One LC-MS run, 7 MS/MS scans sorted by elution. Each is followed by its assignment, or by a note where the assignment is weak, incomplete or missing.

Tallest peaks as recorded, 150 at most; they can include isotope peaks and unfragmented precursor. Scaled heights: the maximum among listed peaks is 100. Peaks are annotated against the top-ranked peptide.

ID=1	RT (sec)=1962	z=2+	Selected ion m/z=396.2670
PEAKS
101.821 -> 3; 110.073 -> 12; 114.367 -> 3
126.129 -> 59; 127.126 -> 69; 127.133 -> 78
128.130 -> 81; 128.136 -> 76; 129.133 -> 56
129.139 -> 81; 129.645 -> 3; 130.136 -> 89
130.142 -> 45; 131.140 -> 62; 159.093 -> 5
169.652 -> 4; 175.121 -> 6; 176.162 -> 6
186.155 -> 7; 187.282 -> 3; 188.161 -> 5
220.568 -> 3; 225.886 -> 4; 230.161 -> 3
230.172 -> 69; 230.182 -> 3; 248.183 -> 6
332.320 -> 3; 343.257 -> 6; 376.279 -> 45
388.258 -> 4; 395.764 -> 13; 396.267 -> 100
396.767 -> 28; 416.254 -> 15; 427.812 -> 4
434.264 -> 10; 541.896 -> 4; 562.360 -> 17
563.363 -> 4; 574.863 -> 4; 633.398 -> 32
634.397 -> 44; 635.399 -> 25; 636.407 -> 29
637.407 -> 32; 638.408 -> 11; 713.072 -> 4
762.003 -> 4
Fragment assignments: none made
Assignment: unknown

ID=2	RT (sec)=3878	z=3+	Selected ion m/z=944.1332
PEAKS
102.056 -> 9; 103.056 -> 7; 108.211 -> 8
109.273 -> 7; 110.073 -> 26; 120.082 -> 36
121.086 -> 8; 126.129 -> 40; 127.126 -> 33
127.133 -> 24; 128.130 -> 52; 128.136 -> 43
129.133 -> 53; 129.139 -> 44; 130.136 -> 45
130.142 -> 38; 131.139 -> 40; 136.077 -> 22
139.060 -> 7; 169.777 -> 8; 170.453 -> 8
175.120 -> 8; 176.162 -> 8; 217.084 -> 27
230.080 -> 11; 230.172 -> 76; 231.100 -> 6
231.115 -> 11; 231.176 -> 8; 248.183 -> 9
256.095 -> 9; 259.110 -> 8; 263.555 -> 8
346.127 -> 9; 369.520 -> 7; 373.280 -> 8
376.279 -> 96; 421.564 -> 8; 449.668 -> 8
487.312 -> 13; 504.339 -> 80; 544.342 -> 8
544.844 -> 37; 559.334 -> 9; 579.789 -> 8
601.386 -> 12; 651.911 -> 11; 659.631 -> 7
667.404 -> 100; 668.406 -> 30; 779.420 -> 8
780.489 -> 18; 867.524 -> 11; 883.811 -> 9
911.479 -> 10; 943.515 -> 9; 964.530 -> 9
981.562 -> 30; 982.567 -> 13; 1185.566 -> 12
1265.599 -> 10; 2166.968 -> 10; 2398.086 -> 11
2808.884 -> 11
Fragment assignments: none made
Assignment: unidentified

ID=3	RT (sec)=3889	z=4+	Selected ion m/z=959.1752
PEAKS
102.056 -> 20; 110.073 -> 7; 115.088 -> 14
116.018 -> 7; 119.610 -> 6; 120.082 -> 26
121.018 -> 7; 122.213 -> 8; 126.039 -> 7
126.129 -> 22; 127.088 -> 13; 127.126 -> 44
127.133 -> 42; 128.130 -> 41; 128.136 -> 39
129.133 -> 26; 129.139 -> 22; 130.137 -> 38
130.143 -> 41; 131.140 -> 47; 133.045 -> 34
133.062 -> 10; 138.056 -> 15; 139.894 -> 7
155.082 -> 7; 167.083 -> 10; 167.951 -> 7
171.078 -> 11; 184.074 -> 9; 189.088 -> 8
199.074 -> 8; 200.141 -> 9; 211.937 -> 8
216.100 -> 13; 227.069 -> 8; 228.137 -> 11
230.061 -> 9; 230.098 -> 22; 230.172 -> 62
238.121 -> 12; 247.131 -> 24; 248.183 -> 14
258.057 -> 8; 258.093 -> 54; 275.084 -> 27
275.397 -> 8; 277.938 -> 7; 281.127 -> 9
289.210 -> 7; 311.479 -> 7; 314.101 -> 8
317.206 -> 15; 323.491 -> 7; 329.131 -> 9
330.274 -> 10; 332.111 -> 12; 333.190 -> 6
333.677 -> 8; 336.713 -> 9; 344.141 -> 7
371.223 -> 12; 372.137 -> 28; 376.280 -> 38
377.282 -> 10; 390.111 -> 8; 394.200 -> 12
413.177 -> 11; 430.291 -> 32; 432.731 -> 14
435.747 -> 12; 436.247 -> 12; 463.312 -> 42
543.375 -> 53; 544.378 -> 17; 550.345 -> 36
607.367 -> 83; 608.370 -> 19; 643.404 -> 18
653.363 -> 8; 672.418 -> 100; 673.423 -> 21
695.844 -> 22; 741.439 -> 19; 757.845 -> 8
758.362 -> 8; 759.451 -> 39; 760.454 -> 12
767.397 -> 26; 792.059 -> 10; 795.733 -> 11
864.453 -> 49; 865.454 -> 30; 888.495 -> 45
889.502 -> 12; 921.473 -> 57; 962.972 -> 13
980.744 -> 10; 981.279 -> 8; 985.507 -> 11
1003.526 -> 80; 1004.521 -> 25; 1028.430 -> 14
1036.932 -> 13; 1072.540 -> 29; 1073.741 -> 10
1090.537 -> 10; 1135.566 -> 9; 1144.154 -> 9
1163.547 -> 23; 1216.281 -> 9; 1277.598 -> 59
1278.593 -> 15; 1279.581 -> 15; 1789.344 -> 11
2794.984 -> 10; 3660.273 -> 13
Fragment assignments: none made
Assignment: unassigned

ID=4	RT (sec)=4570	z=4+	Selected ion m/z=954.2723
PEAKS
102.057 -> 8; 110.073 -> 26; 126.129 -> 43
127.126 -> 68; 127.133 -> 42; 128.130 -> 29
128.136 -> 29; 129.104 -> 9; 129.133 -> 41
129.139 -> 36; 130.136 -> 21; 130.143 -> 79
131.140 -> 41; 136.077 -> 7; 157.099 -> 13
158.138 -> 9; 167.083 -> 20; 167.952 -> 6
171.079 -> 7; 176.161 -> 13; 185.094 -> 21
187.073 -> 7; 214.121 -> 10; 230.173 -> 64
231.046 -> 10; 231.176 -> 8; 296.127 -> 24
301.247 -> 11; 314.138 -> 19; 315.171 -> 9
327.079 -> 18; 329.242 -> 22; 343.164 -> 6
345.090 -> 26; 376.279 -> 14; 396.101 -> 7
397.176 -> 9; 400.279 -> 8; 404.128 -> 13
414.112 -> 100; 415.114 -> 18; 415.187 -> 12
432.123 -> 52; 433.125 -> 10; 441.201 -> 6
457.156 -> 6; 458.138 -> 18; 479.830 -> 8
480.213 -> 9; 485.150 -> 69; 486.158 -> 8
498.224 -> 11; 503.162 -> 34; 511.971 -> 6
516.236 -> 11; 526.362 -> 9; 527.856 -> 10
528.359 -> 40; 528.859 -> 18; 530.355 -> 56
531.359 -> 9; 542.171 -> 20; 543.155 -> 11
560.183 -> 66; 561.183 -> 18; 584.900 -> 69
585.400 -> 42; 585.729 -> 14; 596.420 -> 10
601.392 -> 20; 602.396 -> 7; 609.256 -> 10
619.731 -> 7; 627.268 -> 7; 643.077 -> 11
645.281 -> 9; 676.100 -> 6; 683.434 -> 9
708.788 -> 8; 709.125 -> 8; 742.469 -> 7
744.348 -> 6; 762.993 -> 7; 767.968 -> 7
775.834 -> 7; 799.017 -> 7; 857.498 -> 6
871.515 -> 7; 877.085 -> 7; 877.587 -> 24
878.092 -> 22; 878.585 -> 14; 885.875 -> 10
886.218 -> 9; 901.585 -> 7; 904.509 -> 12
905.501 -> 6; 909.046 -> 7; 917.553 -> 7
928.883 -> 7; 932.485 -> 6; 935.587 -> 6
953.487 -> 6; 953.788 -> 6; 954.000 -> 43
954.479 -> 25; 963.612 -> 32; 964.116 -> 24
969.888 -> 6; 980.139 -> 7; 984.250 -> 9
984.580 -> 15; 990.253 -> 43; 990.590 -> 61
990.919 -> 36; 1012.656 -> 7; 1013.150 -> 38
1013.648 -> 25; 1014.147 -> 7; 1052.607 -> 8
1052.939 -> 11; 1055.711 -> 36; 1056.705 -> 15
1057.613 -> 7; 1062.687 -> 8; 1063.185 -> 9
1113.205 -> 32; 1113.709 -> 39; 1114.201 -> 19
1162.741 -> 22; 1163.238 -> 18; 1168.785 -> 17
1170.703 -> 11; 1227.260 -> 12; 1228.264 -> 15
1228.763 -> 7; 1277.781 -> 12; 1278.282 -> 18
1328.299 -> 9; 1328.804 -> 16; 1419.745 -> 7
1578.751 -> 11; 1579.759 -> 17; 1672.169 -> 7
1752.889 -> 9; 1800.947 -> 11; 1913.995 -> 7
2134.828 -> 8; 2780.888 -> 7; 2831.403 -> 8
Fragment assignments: none made
Assignment: not identified

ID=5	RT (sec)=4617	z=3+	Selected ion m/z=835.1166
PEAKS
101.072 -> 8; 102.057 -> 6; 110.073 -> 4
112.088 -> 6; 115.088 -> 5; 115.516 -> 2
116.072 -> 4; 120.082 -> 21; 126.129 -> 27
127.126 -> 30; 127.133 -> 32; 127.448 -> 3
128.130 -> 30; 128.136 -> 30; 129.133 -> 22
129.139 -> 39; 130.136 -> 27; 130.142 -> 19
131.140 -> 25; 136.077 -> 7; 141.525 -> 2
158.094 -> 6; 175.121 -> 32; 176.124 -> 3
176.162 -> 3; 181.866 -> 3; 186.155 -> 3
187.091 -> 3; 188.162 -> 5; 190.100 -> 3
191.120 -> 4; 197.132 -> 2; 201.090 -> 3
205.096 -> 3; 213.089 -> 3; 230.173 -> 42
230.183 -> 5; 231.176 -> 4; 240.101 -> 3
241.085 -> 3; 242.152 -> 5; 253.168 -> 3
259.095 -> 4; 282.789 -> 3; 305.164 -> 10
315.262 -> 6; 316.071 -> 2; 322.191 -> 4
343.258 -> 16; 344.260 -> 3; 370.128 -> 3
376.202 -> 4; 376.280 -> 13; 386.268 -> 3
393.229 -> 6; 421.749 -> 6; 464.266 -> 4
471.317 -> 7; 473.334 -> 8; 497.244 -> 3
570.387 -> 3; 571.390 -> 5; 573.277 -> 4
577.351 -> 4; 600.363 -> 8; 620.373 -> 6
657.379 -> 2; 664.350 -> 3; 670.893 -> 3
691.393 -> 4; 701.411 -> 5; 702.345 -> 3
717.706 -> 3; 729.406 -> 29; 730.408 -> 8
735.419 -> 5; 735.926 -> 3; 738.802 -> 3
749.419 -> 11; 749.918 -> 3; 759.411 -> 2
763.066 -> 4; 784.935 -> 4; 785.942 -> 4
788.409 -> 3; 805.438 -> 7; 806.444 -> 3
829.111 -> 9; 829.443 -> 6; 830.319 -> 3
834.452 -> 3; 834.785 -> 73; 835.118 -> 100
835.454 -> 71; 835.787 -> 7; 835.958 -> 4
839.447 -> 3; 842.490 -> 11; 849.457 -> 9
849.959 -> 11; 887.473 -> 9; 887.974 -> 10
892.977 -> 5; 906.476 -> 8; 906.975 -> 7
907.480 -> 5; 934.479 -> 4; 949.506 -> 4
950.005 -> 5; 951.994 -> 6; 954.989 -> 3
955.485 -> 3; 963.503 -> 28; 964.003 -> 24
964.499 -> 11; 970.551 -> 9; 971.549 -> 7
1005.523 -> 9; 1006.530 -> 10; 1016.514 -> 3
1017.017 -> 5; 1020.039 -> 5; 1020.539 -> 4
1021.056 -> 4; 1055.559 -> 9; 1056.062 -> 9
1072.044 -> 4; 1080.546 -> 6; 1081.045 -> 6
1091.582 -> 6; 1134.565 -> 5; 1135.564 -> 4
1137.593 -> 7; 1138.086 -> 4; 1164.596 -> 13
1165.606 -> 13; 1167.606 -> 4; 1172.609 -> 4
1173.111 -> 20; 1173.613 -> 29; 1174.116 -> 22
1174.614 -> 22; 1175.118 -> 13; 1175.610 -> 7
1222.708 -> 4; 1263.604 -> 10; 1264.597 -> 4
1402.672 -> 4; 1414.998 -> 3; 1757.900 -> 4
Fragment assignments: none made
Assignment: not identified

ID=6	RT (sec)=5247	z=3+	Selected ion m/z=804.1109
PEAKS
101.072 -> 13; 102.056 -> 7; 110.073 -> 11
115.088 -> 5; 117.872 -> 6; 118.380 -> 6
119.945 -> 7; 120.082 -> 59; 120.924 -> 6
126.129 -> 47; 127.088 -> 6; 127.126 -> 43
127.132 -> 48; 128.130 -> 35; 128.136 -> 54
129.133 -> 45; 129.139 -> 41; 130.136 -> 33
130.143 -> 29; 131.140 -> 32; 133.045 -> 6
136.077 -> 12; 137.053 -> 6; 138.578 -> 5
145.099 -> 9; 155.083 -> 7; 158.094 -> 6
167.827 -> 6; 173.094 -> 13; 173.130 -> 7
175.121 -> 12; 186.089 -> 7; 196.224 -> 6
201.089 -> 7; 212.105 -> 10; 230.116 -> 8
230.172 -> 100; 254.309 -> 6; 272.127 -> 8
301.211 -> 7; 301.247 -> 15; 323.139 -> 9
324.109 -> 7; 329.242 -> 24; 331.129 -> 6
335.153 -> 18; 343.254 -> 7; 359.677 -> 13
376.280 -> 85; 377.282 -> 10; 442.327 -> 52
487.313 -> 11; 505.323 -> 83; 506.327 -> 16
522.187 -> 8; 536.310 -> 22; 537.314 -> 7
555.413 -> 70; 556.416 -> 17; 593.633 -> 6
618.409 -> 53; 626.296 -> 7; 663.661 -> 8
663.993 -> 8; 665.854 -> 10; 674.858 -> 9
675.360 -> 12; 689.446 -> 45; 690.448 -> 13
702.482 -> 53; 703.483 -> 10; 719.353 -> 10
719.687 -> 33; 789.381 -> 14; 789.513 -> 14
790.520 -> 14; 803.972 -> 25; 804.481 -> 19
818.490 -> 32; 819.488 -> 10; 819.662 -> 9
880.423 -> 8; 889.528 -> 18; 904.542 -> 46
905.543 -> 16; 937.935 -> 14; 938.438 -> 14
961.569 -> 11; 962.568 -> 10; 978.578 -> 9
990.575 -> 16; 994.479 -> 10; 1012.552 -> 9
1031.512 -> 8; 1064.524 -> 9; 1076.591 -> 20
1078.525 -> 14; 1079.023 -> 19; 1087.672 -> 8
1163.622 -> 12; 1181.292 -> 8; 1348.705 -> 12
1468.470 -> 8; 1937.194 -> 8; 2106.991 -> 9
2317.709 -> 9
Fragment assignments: none made
Assignment: no reliable match

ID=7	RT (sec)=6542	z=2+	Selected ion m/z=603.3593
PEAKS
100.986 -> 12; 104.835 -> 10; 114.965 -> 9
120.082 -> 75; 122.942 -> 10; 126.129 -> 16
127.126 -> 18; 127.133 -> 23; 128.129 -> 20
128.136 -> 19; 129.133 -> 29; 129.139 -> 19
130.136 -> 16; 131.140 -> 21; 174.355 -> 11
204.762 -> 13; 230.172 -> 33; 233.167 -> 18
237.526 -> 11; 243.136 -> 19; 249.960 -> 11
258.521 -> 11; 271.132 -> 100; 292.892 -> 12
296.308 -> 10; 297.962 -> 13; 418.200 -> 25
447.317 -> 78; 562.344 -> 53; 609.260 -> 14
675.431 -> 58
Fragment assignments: none made
Assignment: none found

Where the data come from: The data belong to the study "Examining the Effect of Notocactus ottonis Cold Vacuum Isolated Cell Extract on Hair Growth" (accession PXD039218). Skin proteins extracted, FASP trypsin digestion, TMT 10-plex labelling, basic pH reversed-phase stage-tip fractionation into 12 fractions, LC-MS/MS on Q Exactive. The sample: organism: Mus musculus; material: skin; treatment: vehicle (propylene glycol, ethanol, water); time: 1 week; fraction: 4. Enzyme used for proteolysis: trypsin. The peptide ions were fragmented by HCD; the mass spectrometer was Q Exactive.